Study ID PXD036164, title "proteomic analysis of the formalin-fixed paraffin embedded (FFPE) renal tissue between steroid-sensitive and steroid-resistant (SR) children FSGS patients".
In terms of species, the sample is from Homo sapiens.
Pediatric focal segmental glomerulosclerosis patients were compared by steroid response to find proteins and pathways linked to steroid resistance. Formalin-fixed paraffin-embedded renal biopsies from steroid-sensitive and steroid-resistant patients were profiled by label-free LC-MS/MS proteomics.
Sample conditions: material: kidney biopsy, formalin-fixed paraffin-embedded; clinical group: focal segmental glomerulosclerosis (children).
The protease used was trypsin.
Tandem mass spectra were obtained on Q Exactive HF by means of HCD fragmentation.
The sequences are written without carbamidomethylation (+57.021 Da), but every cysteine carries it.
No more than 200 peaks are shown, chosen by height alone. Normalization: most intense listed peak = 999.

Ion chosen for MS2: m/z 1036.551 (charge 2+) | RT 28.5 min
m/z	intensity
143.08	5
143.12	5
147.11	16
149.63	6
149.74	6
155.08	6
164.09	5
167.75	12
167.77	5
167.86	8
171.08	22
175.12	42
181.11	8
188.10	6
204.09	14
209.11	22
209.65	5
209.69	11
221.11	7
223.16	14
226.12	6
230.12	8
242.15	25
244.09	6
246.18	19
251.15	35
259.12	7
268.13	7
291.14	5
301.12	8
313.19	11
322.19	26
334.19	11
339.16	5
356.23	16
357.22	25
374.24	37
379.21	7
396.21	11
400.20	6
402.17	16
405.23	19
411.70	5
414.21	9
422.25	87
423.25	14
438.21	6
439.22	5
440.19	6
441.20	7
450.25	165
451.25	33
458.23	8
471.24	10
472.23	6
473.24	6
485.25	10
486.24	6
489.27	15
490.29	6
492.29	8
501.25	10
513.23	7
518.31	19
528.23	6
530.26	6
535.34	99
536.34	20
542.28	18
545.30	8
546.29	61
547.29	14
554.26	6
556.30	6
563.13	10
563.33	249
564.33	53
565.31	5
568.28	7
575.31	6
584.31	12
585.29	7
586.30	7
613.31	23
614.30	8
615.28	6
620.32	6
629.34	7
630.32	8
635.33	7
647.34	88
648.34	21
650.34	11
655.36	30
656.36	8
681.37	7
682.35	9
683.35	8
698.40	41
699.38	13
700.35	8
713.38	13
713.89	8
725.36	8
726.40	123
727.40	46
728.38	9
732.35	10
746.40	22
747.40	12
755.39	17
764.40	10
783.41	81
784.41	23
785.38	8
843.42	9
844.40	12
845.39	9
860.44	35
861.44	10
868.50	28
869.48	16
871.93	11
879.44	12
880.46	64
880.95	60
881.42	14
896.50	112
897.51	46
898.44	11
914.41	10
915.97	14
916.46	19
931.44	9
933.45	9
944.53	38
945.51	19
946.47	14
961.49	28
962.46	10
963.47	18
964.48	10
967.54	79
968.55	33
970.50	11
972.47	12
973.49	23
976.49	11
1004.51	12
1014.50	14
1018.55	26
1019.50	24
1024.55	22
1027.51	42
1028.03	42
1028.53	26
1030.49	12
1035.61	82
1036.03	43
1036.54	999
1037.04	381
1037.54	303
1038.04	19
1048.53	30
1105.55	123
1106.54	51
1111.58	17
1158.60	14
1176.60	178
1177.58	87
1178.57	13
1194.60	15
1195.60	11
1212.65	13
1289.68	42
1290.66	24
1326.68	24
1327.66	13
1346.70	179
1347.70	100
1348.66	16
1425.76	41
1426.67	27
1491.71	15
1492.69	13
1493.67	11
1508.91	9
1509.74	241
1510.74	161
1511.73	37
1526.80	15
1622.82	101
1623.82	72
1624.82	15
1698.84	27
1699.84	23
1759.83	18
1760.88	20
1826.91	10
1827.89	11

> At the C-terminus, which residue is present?
Lysine, symbol K.

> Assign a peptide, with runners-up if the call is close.
#1 AGIAHLYGIAGSTNVTGDQVK, firm, 99%

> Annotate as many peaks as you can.
y1 at 147.11, int(AH-CO) at 181.11, int(AH) at 209.11, int(HL-CO) at 223.16, b3 at 242.15, y2 at 246.18, int(HL) at 251.15, int(GDQ) at 301.12, b4 at 313.19, int(IAH) at 322.19, y3-H2O at 356.23, y3-NH3 at 357.22, y3 at 374.24, int(GIAH) at 379.21, a5 at 422.25, a5 isotope at 423.25, b5 at 450.25, b5 isotope at 451.25, int(HLYG) at 471.24, int(AHLY) at 485.25, y4 at 489.27, a6 at 535.34, y5 at 546.29, y5 isotope at 547.29, b12²⁺ at 556.30, b6 at 563.33, b6 isotope at 564.33, y6-H2O at 629.34, y6-NH3 at 630.32, y6 at 647.34, y6 isotope at 648.34, a7 at 698.40, b15²⁺ at 713.38, b7 at 726.40, b7 isotope at 727.40, y7 at 746.40, y7 isotope at 747.40, y15²⁺ at 755.39, b8 at 783.41, y8-NH3 at 843.42, y8 at 860.44, y8 isotope at 861.44, y17-NH3²⁺ at 871.93, y17²⁺ at 880.46, y17²⁺ isotope at 880.95, b9 at 896.50, b9 isotope at 897.51, y18²⁺ at 915.97, y9 at 961.49, b20²⁺ at 963.47, b10 at 967.54, b10 isotope at 968.55, b11 at 1024.55, prec-NH3²⁺ at 1028.03, prec-NH3²⁺ isotope at 1028.53, y10 at 1048.53, y11 at 1105.55, b12 at 1111.58, y12-H2O at 1158.60, y12 at 1176.60, b13-H2O at 1194.60, b13-H2O isotope at 1195.60, b13 at 1212.65, y13 at 1289.68, b14 at 1326.68, y14 at 1346.70, y14 isotope at 1347.70, b15 at 1425.76, y15 at 1509.74, y15 isotope at 1510.74, b16 at 1526.80, y16 at 1622.82, y16 isotope at 1623.82, y16 2nd isotope at 1624.82, b18 at 1698.84, b18 isotope at 1699.84, b19 at 1826.91

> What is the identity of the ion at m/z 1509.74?
Peak m/z 1509.74 -> y15: the last 15 residues (YGIAGSTNVTGDQVK), charge 1+.

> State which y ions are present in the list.
y1, y2, y3, y4, y5, y6, y7, y8, y9, y10, y11, y12, y13, y14, y15, y16, y17 and y18.

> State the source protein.
Fructose-1,6-bisphosphatase 1 (FBP1, P09467), residues 52 to 72.